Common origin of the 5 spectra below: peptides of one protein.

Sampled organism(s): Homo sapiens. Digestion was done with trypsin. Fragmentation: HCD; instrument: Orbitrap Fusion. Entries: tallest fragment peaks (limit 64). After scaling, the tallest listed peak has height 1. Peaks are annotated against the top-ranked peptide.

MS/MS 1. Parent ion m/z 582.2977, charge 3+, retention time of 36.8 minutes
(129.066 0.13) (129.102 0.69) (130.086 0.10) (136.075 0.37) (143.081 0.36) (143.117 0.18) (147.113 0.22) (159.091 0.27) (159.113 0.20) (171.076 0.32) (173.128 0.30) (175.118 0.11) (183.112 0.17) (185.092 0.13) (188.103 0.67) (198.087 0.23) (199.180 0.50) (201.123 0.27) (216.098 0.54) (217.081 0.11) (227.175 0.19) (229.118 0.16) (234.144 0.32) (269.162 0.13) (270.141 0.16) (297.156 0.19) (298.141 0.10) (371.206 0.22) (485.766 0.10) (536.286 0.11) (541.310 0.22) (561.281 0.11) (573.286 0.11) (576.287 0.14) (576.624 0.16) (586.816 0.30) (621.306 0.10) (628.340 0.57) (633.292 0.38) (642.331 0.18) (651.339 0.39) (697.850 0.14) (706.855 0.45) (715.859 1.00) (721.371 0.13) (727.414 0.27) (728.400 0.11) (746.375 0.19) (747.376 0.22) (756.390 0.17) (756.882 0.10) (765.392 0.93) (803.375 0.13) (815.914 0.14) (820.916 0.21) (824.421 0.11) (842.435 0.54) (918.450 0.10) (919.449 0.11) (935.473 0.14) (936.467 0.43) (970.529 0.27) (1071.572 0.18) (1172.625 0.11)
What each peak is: 147.113 (y1 +K), 234.144 (y2 +S), 371.206 (y3 +H), 541.310 (y5 +GL), 628.340 (y6 +S), 727.414 (y7 +V), 842.435 (y8 +D), 970.529 (y9 +K), 485.766 (y9²⁺), 1071.572 (y10 +T), 1172.625 (y11 +T), 586.816 (y11²⁺), 651.339 (y12²⁺ +E), 715.859 (y13²⁺ +E), 765.392 (y14²⁺ +V), 815.914 (y15²⁺ +T), 216.098 (b2 +NT), 129.102 (y1-H2O), 130.086 (y1-NH3), 824.421 (y8-H2O), 642.331 (y12-H2O²⁺), 706.855 (y13-H2O²⁺), 756.390 (y14-H2O²⁺), 756.882 (y14-NH3²⁺), 198.087 (b2-H2O), 297.156 (b3-H2O), 298.141 (b3-NH3), 188.103 (a2), 576.287 (precursor-H2O³⁺), 576.624 (precursor-NH3³⁺), 173.128 (int(TV-CO)), 183.112 (int(TV-H2O)), 201.123 (int(TV)), 229.118 (int(VE))
Suggested sequence: NTVEETTKDVSGLHSK, near certain

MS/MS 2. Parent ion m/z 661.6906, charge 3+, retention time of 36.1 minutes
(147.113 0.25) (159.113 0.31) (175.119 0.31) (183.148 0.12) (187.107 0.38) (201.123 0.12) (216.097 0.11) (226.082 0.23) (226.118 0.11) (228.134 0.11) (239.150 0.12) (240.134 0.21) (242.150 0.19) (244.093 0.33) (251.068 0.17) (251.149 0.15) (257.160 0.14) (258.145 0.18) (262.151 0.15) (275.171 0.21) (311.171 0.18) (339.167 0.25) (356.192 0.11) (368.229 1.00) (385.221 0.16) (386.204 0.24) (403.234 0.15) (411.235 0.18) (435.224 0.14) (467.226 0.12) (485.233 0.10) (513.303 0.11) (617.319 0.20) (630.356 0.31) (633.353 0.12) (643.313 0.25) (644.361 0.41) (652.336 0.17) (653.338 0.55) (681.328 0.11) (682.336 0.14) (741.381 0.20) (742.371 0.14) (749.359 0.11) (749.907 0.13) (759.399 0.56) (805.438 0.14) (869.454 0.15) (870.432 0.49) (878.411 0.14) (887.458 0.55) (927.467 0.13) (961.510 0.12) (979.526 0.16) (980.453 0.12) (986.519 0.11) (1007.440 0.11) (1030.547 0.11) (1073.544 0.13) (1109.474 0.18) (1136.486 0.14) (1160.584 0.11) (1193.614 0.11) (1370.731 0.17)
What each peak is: 147.113 (y1 +K), 275.171 (y2 +Q), 403.234 (y3 +Q), 630.356 (y5 +NI), 759.399 (y6 +E), 887.458 (y7 +Q), 986.519 (y8 +V), 1073.544 (y9 +S), 1160.584 (y10 +S), 1370.731 (y12 +PL), 749.907 (y13²⁺ +K), 244.093 (b2 +EN), 485.233 (b4 +IQ), 257.160 (y2-H2O), 258.145 (y2-NH3), 385.221 (y3-H2O), 386.204 (y3-NH3), 741.381 (y6-H2O), 742.371 (y6-NH3), 869.454 (y7-H2O), 870.432 (y7-NH3), 435.224 (y7-H2O²⁺), 805.438 (y14-NH3²⁺), 226.082 (b2-H2O), 339.167 (b3-H2O), 467.226 (b4-H2O), 979.526 (b9-H2O), 216.097 (a2), 159.113 (int(SV-CO)), 187.107 (int(SV)), 201.123 (int(LS)), 228.134 (int(NI)), 242.150 (int(IQ)), 356.192 (int(NIQ))
Suggested sequence: ENIQKPLSSVQENIQQK, near certain

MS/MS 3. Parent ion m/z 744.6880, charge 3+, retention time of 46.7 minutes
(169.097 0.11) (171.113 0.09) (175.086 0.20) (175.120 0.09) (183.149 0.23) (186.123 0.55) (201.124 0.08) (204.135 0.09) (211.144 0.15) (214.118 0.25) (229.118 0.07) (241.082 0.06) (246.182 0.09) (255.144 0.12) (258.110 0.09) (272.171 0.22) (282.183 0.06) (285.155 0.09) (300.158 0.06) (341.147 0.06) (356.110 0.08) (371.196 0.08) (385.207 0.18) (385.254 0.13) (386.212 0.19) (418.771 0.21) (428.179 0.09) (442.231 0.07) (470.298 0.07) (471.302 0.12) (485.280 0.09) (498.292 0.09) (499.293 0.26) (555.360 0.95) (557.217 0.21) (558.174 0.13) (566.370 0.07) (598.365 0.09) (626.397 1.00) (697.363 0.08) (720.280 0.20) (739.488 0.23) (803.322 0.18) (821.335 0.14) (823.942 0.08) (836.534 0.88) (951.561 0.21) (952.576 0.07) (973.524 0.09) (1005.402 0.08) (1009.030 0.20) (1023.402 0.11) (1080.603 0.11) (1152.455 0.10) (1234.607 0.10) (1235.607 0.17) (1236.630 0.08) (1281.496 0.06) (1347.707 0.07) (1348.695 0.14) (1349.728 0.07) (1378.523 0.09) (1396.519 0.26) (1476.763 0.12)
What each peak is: 175.120 (y1 +R), 272.171 (y2 +P), 385.254 (y3 +I), 555.360 (y5 +GI), 626.397 (y6 +A), 739.488 (y7 +L), 836.534 (y8 +P), 418.771 (y8²⁺), 951.561 (y9 +D), 1080.603 (y10 +E), 428.179 (b4), 557.217 (b5 +E), 720.280 (b6 +Y), 821.335 (b7 +T), 1023.402 (b8 +W[+15.9949]), 1152.455 (b9 +E), 1281.496 (b10 +E), 1396.519 (b11 +D), 255.144 (y2-NH3), 697.363 (y12-H2O²⁺), 803.322 (b7-H2O), 1005.402 (b8-H2O), 1378.523 (b11-H2O), 171.113 (int(GI)), 183.149 (int(PL-CO)), 211.144 (int(PL)), 282.183 (int(PLA)), 341.147 (int(PNE))
Suggested sequence: SPNEEYTW[+15.9949]EEDPLAGIIPR, very likely

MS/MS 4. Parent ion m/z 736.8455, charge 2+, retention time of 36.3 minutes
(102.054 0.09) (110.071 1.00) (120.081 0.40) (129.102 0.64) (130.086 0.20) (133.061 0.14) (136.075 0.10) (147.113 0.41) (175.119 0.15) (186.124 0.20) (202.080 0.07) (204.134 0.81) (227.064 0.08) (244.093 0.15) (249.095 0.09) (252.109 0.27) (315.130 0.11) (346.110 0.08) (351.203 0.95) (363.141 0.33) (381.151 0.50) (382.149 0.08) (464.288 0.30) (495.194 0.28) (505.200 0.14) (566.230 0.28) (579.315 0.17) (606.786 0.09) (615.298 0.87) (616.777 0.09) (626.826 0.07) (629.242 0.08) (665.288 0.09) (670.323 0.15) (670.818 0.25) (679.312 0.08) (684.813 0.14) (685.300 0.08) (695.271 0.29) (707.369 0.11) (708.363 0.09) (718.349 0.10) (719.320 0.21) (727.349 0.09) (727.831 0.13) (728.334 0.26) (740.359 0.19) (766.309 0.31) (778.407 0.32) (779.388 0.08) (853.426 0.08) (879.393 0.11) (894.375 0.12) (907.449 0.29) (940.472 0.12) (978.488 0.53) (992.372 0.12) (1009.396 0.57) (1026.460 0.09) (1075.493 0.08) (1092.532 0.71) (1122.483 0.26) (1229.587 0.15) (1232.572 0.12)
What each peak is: 147.113 (y1 +K), 204.134 (y2 +G), 351.203 (y3 +F), 464.288 (y4 +I), 579.315 (y5 +D), 707.369 (y6 +Q), 778.407 (y7 +A), 907.449 (y8 +E), 978.488 (y9 +A), 1092.532 (y10 +N), 1229.587 (y11 +H), 615.298 (y11²⁺), 244.093 (b2 +DQ), 381.151 (b3 +H), 495.194 (b4 +N), 566.230 (b5 +A), 695.271 (b6 +E), 766.309 (b7 +A), 894.375 (b8 +Q), 1009.396 (b9 +D), 505.200 (b9²⁺), 1122.483 (b10 +I), 129.102 (y1-H2O), 130.086 (y1-NH3), 186.124 (y2-H2O), 1075.493 (y10-NH3), 606.786 (y11-NH3²⁺), 670.323 (y12-H2O²⁺), 670.818 (y12-NH3²⁺), 227.064 (b2-NH3), 363.141 (b3-H2O), 992.372 (b9-NH3), 727.831 (precursor-H2O²⁺), 728.334 (precursor-NH3²⁺), 252.109 (int(HN)), 315.130 (int(NAE)), 102.054 (Imm-E), 110.071 (Imm-H), 120.081 (Imm-F)
Suggested sequence: DQHNAEAQDIFGK, near certain

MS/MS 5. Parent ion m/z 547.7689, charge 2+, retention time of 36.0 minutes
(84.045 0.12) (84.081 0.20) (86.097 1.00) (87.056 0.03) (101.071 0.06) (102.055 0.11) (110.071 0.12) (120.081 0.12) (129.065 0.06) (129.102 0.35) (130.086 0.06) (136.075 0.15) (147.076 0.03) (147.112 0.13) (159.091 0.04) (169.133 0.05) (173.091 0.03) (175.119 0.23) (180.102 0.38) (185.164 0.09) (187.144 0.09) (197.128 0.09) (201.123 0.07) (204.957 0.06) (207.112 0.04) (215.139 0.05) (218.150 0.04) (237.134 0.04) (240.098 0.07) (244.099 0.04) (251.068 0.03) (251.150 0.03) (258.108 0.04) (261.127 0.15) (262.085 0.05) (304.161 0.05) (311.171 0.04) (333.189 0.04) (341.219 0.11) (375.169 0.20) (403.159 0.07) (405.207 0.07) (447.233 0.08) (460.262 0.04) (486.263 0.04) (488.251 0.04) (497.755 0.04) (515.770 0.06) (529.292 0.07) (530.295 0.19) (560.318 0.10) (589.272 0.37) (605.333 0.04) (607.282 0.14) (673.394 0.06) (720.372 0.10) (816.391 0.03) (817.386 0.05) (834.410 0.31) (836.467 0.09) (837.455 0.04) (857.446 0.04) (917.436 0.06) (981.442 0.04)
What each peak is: 175.119 (y1 +R), 304.161 (y2 +E), 405.207 (y3 +T), 607.282 (y4 +W[+15.9949]), 720.372 (y5 +L), 834.410 (y6 +N), 981.442 (y7 +M[+15.9949]), 261.127 (b2 +LM[+15.9949]), 375.169 (b3 +N), 488.251 (b4 +L), 589.272 (y4-H2O), 816.391 (y6-H2O), 817.386 (y6-NH3), 197.128 (b2-CH4SO), 311.171 (b3-CH4SO), 515.770 (precursor-CH4SO²⁺), 262.085 (int(M[+15.9949]N)), 84.045 (Imm-E-H2O), 86.097 (Imm-L/I), 87.056 (Imm-N), 102.055 (Imm-E), 159.091 (Imm-W)
Suggested sequence: LM[+15.9949]NLW[+15.9949]TER, very likely

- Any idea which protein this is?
  Kinesin-like protein KIF11 (KIF11, P52732).

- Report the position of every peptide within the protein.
  SPNEEYTWEEDPLAGIIPR (120-138), NTVEETTKDVSGLHSK (501-516), DQHNAEAQDIFGK (524-536), LMNLWTER (725-732), ENIQKPLSSVQENIQQK (741-757).

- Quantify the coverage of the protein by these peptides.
  Sequence coverage: 73/1056 residues, 7%.